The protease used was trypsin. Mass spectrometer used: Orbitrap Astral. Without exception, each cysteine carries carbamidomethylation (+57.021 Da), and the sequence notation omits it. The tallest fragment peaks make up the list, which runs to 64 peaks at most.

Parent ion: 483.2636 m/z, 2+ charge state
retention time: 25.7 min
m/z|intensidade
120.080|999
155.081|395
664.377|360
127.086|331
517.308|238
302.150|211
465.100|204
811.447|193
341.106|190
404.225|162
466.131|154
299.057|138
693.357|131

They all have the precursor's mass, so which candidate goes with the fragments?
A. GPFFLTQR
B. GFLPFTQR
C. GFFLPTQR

A (GPFFLTQR). A count of matched b and y ions gives 6 for A, 1 for B and 1 for C.

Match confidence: very strong
Ions assigned:
404.23  y3
517.31  y4
664.38  y5
811.45  y6
155.08  b2
302.15  b3
127.09  a2
120.08  immonium F